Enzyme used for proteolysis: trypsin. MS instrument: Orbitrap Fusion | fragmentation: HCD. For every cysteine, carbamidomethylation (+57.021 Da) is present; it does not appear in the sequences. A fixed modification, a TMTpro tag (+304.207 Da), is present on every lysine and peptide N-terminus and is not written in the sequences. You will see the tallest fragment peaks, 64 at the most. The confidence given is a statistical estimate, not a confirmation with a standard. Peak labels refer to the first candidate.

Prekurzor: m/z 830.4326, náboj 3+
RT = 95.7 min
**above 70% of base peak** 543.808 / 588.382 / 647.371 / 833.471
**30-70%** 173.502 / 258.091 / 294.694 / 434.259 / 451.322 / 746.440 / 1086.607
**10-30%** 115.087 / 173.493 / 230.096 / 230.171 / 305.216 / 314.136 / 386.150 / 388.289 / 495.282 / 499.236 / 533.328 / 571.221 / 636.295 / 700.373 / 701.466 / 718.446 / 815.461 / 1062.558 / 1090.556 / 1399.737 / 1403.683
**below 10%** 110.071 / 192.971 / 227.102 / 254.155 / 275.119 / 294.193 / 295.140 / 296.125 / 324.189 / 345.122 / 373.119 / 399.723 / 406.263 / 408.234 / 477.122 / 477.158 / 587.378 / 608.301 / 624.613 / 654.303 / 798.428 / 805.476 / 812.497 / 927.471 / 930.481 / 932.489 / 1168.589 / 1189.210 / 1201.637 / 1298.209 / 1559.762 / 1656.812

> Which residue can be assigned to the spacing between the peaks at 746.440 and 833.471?
The gap comes to 87.031. The residue that fits is serine (S), residue mass 87.032.

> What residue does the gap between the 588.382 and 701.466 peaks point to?
Difference 113.084, in line with leucine or isoleucine (L/I) (residue mass 113.084).

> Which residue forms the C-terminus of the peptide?
Lysine, symbol K.

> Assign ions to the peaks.
451.322 [y1], 588.382 [y2], 294.694 [y2++], 701.466 [y3], 495.282 [y5++], 1086.607 [y6], 543.808 [y6++], 1201.637 [y7], 1399.737 [y9], 700.373 [y9++], 1559.762 [y10], 1656.812 [y11], 434.259 [b1], 533.328 [b2], 647.371 [b3], 746.440 [b4], 833.471 [b5], 1090.556 [b7], 1403.683 [b10], 812.497 [y4-NH3], 815.461 [b5-H2O], 406.263 [a1], 718.446 [a4], 805.476 [a5], 1062.558 [a7], 230.096 [int PC-CO], 258.091 [int PC], 296.125 [int PTD-H2O], 314.136 [int PTD], 345.122 [int SPC], 373.119 [int DPC], 386.150 [int PCQ], 499.236 [int PCQL], 571.221 [int PCPTD], 636.295 [int PCQLH], 110.071 [imm H], 305.216 [tag ion]

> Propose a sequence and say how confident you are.
EVNVSPCPTDPCQLHK (near certain)

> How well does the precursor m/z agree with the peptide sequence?
The deviation from the calculated m/z of 830.4306 is +2.4 ppm.

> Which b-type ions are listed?
b1, b2, b3, b4, b5, b7 and b10.